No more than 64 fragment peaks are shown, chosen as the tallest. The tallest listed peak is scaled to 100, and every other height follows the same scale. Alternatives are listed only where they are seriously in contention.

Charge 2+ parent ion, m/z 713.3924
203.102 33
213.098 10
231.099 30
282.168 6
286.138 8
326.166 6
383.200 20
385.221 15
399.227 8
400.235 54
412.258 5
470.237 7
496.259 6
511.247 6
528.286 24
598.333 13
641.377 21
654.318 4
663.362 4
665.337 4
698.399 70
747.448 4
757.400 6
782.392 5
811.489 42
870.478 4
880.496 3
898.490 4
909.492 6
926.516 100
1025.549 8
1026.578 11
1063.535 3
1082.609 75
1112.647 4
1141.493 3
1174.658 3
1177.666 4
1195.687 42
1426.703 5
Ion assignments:
ion	m/z
y3 +PQR	400.235
y4 +Q	528.286
y5 +L	641.377
y6 +G	698.399
y7 +L	811.489
y8 +D	926.516
y10 +GV	1082.609
y11 +L	1195.687
y11 2+	598.333
b2 +TE	231.099
b9	898.490
y8-NH3	909.492
y11-H2O	1177.666
b3-H2O	326.166
b4-H2O	383.200
b9-H2O	880.496
a2	203.102
internal-ELGV	399.227
internal-LGLQ	412.258
Leading candidate: TELGVDLGLQPQR, probability 99%
Explained intensity: 82%; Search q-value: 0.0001; Precursor neutral mass: 1424.770 Da; Order not shown by the fragments: T1-E2, G4-V5, P11-R13

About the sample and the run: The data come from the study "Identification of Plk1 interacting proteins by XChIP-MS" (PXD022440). Source species: Xenopus laevis. Conditions of this sample: material: chromatin immunoprecipitate from sperm nuclei replicated in egg extract; extract: formaldehyde cross-linked chromatin immunoprecipitation, in-gel tryptic digest. The protease here was trypsin. Instrument of acquisition: TripleTOF 4600.